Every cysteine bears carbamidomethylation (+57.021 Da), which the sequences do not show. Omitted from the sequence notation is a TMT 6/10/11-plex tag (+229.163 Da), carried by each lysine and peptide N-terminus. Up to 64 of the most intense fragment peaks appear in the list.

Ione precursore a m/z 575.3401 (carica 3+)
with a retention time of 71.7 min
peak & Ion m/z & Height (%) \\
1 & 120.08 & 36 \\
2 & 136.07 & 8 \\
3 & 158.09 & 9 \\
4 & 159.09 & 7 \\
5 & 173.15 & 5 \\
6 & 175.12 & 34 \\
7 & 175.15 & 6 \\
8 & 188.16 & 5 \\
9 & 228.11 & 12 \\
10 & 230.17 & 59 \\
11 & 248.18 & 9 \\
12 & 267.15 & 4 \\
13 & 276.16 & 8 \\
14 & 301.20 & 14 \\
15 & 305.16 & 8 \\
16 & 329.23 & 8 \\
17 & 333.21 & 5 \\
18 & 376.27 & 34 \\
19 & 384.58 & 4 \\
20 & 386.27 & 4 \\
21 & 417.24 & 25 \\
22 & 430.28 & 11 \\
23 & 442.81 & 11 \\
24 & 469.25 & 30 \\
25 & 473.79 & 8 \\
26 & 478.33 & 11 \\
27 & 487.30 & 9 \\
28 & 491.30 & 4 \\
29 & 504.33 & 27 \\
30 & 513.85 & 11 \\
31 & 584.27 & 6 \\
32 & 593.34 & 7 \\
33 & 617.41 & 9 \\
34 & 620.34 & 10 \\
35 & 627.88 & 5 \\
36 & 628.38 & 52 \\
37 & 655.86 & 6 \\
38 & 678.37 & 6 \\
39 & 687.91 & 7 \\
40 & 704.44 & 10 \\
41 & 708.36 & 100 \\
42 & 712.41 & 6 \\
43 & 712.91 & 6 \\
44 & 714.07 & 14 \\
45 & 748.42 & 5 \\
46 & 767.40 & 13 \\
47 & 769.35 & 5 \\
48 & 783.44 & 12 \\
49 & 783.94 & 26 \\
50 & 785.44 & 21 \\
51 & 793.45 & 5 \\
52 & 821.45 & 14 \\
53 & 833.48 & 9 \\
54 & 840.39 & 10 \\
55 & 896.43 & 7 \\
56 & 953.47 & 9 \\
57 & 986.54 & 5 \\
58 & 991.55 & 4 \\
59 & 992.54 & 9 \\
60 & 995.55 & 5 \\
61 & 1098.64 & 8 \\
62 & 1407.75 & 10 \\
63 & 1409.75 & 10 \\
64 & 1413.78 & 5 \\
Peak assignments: [(175.12, "y1 +R"), (469.25, "y3 +FF"), (584.27, "y4 +D"), (769.35, "y6 +AN"), (840.39, "y7 +A"), (953.47, "y8 +L"), (655.86, "y9^2+ +K"), (712.41, "y10^2+ +I"), (301.20, "b1 +A"), (386.27, "b3^2+ +IK"), (442.81, "b4^2+ +L"), (478.33, "b5^2+ +A"), (513.85, "b6^2+ +A"), (628.38, "b8^2+ +ND"), (158.09, "y1-NH3"), (305.16, "y2-NH3"), (120.08, "immonium F"), (230.17, "cleaved tag"), (712.91, "y10^2+ 13C")]
Candidate sequences:
1. AIKLAANDFFR - 99%
Chemical formula: C75[13C]8H132N18[15N]2O19; Calculated monoisotopic mass: 1723.0187 Da; Matched intensity: 38%; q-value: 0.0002; Neutral mass: 1722.998 Da

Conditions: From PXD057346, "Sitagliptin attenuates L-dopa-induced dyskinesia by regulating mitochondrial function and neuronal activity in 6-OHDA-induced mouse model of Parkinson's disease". Source organism: Mus musculus. Recorded for this sample: run type: fraction series; material: striatum; mixed conditions: vehicle + L-dopa and sitagliptin + L-dopa; fraction: fraction 09. Proteolysis: trypsin. Run on Orbitrap Exploris 240, fragmented with HCD.